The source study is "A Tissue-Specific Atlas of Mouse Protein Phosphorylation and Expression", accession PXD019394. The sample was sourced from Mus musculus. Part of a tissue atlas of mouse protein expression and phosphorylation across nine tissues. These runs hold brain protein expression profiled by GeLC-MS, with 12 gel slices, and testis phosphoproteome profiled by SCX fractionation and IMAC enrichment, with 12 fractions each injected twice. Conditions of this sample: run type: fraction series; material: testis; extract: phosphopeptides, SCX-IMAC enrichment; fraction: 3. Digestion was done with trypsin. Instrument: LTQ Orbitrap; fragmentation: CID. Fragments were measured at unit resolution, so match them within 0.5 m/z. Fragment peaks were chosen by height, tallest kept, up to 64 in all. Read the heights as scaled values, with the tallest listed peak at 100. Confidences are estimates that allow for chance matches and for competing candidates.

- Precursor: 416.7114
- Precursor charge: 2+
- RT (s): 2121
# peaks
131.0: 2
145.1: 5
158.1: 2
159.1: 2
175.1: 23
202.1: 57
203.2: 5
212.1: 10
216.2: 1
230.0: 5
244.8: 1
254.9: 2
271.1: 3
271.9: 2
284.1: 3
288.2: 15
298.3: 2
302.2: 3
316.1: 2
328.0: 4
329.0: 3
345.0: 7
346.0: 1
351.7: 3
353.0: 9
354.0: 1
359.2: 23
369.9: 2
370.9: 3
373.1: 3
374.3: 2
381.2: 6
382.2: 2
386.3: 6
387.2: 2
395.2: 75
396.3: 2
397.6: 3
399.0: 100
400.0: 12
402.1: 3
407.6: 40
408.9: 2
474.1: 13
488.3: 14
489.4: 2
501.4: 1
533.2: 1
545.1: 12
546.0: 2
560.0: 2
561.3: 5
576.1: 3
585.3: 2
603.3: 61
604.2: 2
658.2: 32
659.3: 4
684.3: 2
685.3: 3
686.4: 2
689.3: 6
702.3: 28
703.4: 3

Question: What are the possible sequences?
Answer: [+43.0058]-SVDEALR (90%)

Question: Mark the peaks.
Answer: 175.1 y1, 288.2 y2, 359.2 y3, 488.3 y4, 603.3 y5, 302.2 y5^2+, 702.3 y6, 351.7 y6^2+, 131.0 b1, 230.0 b2, 345.0 b3, 474.1 b4, 545.1 b5, 658.2 b6, 271.1 y2-NH3, 685.3 y6-NH3, 212.1 b2-H2O, 202.1 a2, 407.6 precursor-H2O^2+, 489.4 y4 isotope, 546.0 b5 isotope, 604.2 y5 isotope, 659.3 b6 isotope, 703.4 y6 isotope

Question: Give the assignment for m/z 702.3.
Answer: That's y6 at m/z 702.3, in other words the last 6 residues (VDEALR), charge 1+.

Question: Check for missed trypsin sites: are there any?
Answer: There are none.